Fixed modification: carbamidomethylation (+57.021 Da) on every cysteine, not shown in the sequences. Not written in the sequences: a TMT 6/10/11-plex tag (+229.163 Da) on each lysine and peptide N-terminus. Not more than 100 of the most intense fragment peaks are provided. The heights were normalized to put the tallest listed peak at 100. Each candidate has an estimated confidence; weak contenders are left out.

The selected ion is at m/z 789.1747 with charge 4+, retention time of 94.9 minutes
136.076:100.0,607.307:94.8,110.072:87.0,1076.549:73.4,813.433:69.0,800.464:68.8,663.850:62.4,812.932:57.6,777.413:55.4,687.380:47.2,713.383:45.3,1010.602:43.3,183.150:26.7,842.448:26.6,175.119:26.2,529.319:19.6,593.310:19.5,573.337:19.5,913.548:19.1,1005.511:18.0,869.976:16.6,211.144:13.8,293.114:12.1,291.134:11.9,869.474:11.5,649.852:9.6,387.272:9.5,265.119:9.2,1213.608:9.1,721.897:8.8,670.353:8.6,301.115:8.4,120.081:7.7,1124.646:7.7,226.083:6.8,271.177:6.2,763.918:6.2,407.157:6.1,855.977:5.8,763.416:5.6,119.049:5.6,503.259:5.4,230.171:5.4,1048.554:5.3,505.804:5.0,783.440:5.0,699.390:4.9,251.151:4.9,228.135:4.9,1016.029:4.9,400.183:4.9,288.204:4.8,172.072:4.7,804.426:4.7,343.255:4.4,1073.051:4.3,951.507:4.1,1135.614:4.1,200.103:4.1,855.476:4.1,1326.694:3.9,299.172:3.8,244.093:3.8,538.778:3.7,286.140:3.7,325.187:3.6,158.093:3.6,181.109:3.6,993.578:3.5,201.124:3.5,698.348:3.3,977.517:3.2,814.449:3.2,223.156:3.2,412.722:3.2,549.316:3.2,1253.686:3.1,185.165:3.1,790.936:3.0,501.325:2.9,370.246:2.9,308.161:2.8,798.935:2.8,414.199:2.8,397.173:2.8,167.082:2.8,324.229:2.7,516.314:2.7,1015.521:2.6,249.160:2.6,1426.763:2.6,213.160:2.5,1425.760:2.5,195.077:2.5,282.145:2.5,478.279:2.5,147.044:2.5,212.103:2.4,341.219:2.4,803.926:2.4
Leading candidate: LGEPSEYAHLVQAIYENPLLNGEVIR
Reliability: confident, 99%
Precursor mass error: -0.4 ppm; Share of listed intensity explained: 89%; Cleavages seen: 22 of 25; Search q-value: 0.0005; From protein: 3-hydroxyacyl-CoA dehydrogenase type-2 (scu, O18404); Measured neutral mass: 3152.670 Da
Annotation: 136.08 immonium Y, 607.31 b(9)++, 110.07 immonium H, 1076.55 b(8), 813.43 b(13)++ isotope, 800.46 y(7), 663.85 b(10)++, 812.93 b(13)++, 777.41 b(12)++, 687.38 y(6), 713.38 b(11)++, 1010.60 y(9), 183.15 internal PL-CO, 842.45 b(6), 175.12 y(1), 529.32 b(3), 573.34 y(5), 913.55 y(8), 1005.51 b(7), 869.98 b(14)++ isotope, 211.14 internal PL, 293.11 internal EY, 869.47 b(14)++, 387.27 y(3), 265.12 internal EY-CO, 1213.61 b(9), 670.35 y(6)-NH3, 301.12 internal NGE, 1124.65 y(10), 226.08 internal EN-H2O, 271.18 y(2)-NH3, 407.16 internal YEN, 230.17 intact tag, 1048.55 a(8), 505.80 y(9)++, 783.44 y(7)-NH3, 251.15 internal HL, 228.14 internal VQ, 1016.03 b(16)++ isotope, 400.18 internal NGEV, 288.20 y(2), 172.07 internal NG, 804.43 b(13)-NH3++, 343.26 b(1), 200.10 internal QA, 1326.69 b(10), 299.17 internal VQA, 244.09 internal EN, 286.14 internal GEV, 325.19 internal NPL, 158.09 y(1)-NH3, 993.58 y(9)-NH3, 977.52 a(7), 814.45 a(6), 223.16 internal HL-CO, 1253.69 y(11), 185.17 internal LV-CO, 501.33 a(3), 370.25 y(3)-NH3, 414.20 internal LNGE, 324.23 internal PLL, 516.31 y(4), 1015.52 b(16)++, 1426.76 b(11) isotope, 213.16 internal LV, 1425.76 b(11), 478.28 internal HLVQ, 212.10 internal NP, 341.22 internal LVQ, 803.93 b(13)-H2O++

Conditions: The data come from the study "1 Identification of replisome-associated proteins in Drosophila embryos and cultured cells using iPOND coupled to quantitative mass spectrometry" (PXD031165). Material from Drosophila melanogaster was analysed. Proteolysis: trypsin. MS2 fragmentation method: HCD.